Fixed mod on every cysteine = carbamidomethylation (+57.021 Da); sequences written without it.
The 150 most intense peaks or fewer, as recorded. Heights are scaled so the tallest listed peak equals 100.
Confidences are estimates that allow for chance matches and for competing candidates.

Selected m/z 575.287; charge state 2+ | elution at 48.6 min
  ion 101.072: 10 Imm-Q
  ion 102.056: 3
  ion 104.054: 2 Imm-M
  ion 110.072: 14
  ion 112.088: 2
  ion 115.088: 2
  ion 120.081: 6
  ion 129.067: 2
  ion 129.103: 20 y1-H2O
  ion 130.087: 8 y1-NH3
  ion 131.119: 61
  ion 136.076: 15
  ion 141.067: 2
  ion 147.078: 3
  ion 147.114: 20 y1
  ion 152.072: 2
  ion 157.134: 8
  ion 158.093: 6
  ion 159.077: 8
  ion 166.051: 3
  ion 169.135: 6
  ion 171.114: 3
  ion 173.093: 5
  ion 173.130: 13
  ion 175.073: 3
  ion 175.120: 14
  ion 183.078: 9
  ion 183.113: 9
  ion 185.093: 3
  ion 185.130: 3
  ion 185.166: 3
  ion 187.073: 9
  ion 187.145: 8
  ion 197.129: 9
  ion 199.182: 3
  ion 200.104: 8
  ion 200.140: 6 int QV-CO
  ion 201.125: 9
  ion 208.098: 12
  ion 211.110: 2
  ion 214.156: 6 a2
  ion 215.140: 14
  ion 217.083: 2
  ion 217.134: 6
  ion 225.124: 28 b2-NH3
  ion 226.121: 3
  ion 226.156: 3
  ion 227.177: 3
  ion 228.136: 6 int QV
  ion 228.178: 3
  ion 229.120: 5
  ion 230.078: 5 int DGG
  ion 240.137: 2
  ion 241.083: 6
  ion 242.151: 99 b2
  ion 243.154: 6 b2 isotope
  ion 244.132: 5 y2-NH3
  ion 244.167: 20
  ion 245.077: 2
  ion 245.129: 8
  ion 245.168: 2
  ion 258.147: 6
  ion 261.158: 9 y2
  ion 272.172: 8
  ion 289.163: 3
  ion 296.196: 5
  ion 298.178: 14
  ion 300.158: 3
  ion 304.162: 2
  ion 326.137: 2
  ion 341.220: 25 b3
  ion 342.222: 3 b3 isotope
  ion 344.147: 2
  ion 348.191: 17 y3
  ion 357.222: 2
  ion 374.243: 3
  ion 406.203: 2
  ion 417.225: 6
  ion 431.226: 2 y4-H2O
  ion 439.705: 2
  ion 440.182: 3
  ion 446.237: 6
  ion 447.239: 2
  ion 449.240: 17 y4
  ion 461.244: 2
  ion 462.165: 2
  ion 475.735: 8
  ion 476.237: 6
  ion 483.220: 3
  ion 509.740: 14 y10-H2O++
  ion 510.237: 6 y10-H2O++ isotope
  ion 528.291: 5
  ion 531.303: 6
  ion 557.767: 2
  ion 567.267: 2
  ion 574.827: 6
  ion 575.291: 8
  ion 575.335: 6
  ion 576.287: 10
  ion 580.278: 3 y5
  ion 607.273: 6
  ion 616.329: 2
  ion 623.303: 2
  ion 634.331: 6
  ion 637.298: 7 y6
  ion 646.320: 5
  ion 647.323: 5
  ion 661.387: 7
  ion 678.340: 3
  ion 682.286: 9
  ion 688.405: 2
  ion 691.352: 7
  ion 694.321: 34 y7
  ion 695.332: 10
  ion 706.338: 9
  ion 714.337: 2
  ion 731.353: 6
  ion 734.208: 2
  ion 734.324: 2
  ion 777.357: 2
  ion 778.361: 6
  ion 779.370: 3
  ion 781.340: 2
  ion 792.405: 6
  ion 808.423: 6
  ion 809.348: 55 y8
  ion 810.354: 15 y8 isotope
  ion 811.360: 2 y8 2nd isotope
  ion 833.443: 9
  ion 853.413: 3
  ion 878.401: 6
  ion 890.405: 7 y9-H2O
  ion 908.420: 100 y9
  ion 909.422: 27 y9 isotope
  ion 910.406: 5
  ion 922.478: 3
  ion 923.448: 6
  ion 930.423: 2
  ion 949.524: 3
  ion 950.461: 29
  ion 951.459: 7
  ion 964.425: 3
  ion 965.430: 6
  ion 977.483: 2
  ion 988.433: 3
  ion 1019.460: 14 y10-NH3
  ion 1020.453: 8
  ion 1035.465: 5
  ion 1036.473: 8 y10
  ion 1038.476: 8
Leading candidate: LQVDGGMTSNK
Reliability: 0.99
Modifications: none
Calculated mass: 1148.5496 Da
Cleavages seen: 10 of 10
Precursor neutral mass: 1148.559 Da

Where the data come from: Source organism: Homo sapiens. Sample details: method: Q Exactive, LC-MS/MS. Fragmented using HCD.